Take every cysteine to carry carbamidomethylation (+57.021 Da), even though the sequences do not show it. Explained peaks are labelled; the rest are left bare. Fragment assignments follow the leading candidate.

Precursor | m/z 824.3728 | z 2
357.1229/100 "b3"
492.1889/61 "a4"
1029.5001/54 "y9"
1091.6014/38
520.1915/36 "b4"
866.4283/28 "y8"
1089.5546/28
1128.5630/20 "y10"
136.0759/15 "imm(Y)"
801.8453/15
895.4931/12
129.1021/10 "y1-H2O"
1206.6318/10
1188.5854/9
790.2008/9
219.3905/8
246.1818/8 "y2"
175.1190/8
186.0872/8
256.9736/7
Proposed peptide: (pyro)-QMNYVYSMDSTVVK, fairly confident
Modified residues: cyclisation to pyroglutamate on the N-terminus | Elemental formula: C72H110N16O24S2 | Calculated monoisotopic mass: 1646.7320 Da | Precursor error: -0.6 ppm | Intensity explained: 69% | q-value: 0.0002 | Organism: Trichoplusia ni | Residues the ladder does not order: Q1-N3, S7-V12, V13-K14

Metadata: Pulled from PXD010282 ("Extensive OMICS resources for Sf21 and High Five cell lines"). Species in the dataset: Spodoptera frugiperda and Trichoplusia ni. Experimental condition: strain: High Five; material: cells; extract: tryptic peptides, high pH reversed-phase prefractionated; method: MaxQuant Andromeda peak list, HCD FTMS. The digest was prepared with trypsin. Fragment peaks have been charge-reduced to 1+ wherever their charge could be determined.